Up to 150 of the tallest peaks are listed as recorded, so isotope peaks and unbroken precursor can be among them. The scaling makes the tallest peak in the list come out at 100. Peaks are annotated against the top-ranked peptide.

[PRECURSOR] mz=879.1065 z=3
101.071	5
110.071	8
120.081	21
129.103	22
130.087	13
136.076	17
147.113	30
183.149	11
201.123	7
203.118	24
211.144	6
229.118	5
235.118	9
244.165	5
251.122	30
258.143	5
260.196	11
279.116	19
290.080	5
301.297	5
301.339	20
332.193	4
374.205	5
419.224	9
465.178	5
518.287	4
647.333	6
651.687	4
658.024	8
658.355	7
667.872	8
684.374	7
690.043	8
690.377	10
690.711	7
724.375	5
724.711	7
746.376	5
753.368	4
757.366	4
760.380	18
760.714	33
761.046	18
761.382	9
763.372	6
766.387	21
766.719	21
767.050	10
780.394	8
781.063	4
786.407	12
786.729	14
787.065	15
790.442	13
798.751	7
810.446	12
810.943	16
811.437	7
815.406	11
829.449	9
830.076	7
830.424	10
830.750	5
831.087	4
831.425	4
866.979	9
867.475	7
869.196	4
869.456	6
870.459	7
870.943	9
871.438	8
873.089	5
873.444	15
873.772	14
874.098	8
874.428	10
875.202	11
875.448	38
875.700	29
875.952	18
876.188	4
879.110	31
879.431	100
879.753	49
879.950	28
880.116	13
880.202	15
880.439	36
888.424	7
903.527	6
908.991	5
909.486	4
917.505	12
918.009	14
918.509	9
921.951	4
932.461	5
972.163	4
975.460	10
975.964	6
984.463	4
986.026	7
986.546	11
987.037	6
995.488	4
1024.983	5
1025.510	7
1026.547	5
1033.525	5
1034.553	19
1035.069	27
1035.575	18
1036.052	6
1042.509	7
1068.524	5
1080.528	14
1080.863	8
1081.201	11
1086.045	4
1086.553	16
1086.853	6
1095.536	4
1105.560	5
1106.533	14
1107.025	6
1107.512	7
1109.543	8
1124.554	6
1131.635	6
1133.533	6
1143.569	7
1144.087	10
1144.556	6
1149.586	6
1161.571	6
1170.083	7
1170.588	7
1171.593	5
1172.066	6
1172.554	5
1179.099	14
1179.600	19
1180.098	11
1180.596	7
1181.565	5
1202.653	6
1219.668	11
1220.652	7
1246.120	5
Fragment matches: immonium Q (101.071), immonium H (110.071), immonium F (120.081), y1-H2O (129.103), y1-NH3 (130.087), y1 (147.113), a2 (251.122), y2-NH3 (258.143), b2 (279.116), internal ADC (290.080), y3 (332.193), y4 (419.224), b4 (465.178), y5 (518.287), y6 (647.333), y12++ (667.872), y15++ (810.446), y15++ iso1 (810.943), y15++ iso2 (811.437), y23+++ (830.076), y16++ (866.979), y16++ iso1 (867.475), prec-H2O+++ (873.089), y17-NH3++ (908.991), y17-NH3++ iso1 (909.486), y17++ (917.505), y17++ iso1 (918.009), y17++ iso2 (918.509), y18++ (986.026), y19++ (1034.553), y21++ (1143.569), y22-H2O++ (1170.083), y22-H2O++ iso1 (1170.588), b22-H2O++ (1172.066), y22++ (1179.099), y22++ iso1 (1179.600), y22++ iso2 (1180.098), y22++ iso3 (1180.596)
Match: FMADCPHTIGVEFGTRIIEVSGQK, probability 99%
Chemical formula: C116H183N31O35S2; Error: +1.6 ppm; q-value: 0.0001; Species: Mus musculus

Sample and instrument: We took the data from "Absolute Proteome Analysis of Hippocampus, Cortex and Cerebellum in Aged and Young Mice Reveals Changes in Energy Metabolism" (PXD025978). Organism(s): Mus musculus. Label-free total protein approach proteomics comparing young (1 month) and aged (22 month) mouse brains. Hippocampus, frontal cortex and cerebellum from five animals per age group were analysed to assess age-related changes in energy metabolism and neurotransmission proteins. Proteolytic enzyme: trypsin. Tandem mass spectra were obtained on Q Exactive HF by means of HCD fragmentation.